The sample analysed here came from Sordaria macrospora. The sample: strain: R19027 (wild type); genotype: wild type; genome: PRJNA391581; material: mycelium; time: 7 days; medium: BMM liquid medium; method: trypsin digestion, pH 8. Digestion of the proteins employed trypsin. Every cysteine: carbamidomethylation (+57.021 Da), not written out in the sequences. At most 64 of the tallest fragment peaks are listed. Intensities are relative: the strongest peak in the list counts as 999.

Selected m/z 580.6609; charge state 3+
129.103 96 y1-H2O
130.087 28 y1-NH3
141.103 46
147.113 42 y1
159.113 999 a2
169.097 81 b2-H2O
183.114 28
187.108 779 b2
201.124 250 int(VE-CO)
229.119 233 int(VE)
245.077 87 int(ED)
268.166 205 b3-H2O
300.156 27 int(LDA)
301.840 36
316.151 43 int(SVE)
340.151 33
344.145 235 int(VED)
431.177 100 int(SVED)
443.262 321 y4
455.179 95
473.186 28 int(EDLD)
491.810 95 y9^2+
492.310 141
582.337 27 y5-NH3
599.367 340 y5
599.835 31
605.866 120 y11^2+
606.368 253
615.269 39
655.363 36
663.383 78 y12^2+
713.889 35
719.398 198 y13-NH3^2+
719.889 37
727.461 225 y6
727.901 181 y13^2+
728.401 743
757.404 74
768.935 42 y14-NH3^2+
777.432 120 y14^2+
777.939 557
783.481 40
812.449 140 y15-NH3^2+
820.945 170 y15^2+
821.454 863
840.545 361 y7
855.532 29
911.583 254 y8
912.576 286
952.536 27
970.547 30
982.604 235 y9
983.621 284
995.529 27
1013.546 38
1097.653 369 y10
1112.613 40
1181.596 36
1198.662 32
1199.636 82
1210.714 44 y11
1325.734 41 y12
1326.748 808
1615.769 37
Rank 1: VSVEDLDAALKRPAQK
Assignment confidence: high, 99%
Error: +1.8 ppm | Share of listed intensity explained: 58% | Bonds covered: 13 of 15 | Source protein: Histidine biosynthesis trifunctional protein (SMACR_02870, A0A8S8ZWA6) | Stretches of unproven order: P13-Q15